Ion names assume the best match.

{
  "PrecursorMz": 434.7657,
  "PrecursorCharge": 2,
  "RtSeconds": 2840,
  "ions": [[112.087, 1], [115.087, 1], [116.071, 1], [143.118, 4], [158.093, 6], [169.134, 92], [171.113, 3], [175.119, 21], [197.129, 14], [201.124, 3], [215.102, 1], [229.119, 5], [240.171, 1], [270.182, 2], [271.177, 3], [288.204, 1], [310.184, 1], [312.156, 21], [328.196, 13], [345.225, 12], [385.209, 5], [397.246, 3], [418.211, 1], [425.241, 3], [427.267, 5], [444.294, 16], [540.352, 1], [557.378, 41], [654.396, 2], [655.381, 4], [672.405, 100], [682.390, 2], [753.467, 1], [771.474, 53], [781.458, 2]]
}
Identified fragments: 112.09 -> immonium R-NH3, 143.12 -> internal GI-CO, 158.09 -> y1-NH3, 169.13 -> a2, 171.11 -> internal GI, 175.12 -> y1, 197.13 -> b2, 201.12 -> internal DL-CO, 215.10 -> internal VD, 229.12 -> internal DL, 270.18 -> internal LVG, 271.18 -> y2-NH3, 288.20 -> y2, 312.16 -> b3, 328.20 -> y3-NH3, 345.23 -> y3, 385.21 -> internal DLVG, 397.25 -> a4, 425.24 -> b4, 427.27 -> y4-NH3, 444.29 -> y4, 540.35 -> y5-NH3, 557.38 -> y5, 654.40 -> y6-H2O, 655.38 -> y6-NH3, 672.41 -> y6, 753.47 -> y7-H2O, 771.47 -> y7
Sequence: PVDLVGIR
Match confidence: 0.99
Modifications: none | Formula: C39H69N11O11 | Theoretical neutral mass: 867.5178 Da | Mass error: -1.1 ppm | Matched intensity: 98% | Bonds covered: 7 of 7 | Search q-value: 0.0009 | Measured neutral mass: 867.517 Da | Termini: one end was not made by the enzyme

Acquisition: The material is from Triticum aestivum. Sample conditions: material: protoplasts; genotype: transient expression of TaSGT1-GFP; treatment: bait TaSGT1-GFP; time: 16 h after transfection; extract: immunoprecipitation eluate. Digestion of the proteins employed trypsin. Fragmentation technique: HCD.